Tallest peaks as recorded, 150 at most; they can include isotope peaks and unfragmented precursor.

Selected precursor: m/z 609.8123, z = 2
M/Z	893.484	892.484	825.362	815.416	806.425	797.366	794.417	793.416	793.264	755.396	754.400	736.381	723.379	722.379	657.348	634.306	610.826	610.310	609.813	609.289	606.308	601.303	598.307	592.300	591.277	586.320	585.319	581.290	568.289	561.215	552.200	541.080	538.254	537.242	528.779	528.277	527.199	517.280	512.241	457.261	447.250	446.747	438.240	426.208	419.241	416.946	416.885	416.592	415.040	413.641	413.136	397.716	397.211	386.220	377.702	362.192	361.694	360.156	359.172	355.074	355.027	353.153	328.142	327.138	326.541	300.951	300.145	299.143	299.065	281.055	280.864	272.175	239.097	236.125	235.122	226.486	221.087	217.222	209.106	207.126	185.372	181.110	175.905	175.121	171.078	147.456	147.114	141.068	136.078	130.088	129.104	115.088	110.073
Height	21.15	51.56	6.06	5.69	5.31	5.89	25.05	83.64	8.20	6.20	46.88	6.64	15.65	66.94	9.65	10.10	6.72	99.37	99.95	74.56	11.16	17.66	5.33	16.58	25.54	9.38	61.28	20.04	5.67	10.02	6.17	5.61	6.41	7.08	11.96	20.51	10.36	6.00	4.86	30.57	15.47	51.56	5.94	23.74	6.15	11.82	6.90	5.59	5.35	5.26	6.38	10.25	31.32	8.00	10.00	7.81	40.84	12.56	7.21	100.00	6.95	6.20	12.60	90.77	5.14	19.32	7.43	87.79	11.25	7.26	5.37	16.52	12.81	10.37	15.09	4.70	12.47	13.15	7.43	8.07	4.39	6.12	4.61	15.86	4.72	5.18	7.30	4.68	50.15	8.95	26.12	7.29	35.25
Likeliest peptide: YYVAHQANPR 99%
Mass error: +13.0 ppm
Intensity explained: 62%
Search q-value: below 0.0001
Residues whose order the peaks leave open: none
What each peak is:
- prec^2, 609.813
- prec^2 13C, 610.310
- b2, 327.138
- a2, 299.143
- y7, 793.416
- y6, 722.379
- y5, 585.319
- y8^2, 446.747
- y8, 892.484
- immonium Y, 136.078
- y6^2, 361.694
- immonium H, 110.073
- y7^2, 397.211
- y4, 457.261
- y7 13C, 794.417
- b3, 426.208
- y8 13C, 893.484
- y9^2, 528.277
- prec-NH3^2, 601.303
- y2, 272.175
- y1, 175.121
- y6 13C, 723.379
- y8^2 13C, 447.250
- b2 13C, 328.142
- y9^2 13C, 528.779
- a5, 606.308
- y7^2 13C, 397.716
- b5, 634.306
- y5 13C, 586.320
- y3, 386.220
- y6^2 13C, 362.192
- AH internal, 209.106
- a2 13C, 300.145
- AH-CO internal, 181.110
- y5-NH3, 568.289

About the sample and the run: Sample conditions: material: bacterial cells; medium: meat simulation medium; time: exponential growth phase. The proteins were cleaved with trypsin. These are HCD spectra acquired on Q Exactive HF-X.